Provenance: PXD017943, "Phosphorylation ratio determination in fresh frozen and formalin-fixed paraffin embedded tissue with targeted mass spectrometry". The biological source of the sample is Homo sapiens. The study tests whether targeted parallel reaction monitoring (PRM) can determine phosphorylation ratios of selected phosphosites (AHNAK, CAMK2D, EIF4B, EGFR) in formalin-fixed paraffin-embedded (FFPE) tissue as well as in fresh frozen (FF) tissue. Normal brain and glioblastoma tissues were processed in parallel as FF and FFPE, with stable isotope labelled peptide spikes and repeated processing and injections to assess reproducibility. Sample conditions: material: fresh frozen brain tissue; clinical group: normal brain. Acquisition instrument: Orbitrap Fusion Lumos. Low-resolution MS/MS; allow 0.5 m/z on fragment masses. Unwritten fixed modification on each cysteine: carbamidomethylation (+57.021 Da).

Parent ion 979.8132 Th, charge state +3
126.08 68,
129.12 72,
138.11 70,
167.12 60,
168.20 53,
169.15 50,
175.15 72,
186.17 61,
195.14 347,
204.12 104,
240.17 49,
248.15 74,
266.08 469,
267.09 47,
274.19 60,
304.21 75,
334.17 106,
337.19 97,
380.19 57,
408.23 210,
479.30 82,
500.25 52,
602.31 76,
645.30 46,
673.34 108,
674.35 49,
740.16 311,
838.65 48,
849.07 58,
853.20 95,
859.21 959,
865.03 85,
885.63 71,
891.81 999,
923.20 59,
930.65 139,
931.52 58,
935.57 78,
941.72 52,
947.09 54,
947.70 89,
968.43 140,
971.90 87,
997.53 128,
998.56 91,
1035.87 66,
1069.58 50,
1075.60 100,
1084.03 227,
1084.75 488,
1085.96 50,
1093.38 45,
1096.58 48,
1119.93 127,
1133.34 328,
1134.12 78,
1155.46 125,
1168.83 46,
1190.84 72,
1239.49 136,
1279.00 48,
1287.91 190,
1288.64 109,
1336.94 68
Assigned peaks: y1 +R at 175.15; y2 +E at 304.21; y8 at 997.53; y12^2 at 740.16; y16^2 at 971.90; y19^2 +GPA at 1084.75; y20^2 +P at 1133.34; y21^2 +A at 1168.83; y24^3 +PAA at 859.21; y25^2 +P at 1336.94; y25^3 at 891.81; b2 +GH at 195.14; b3 +A at 266.08; b7 at 602.31; b8 +A at 673.34; b8^2 at 337.19; y16-H3PO4^2 at 923.20; y19-H3PO4^2 at 1035.87; y20-H3PO4^2 at 1084.03; y21-H3PO4^2 at 1119.93; y22-H3PO4^2 at 1155.46; y23-H3PO4^2 at 1190.84; b3-H2O at 248.15; a2 at 167.12; y19-H2O^2 or b13-NH3 at 1075.60; y23^2 or y24-H3PO4^2 at 1239.49; y25-H3PO4^2 or y24^2 at 1287.91; b8 iso1 at 674.35; y8 iso1 at 998.56
Peptide matches:
* GHAPPAAAPGPAPLSS(+79.97)PVREPPQLEEER | 85%
* GHAPPAAAPGPAPLS(+79.97)SPVREPPQLEEER | 15%
PTMs: phosphorylation on S16 | Formula: C125H198N37O43P | Precursor error: -0.1 ppm | Bonds covered: 11 of 27 | Protein: Transmembrane protein 163 (TMEM163, Q8TC26) | Species: Homo sapiens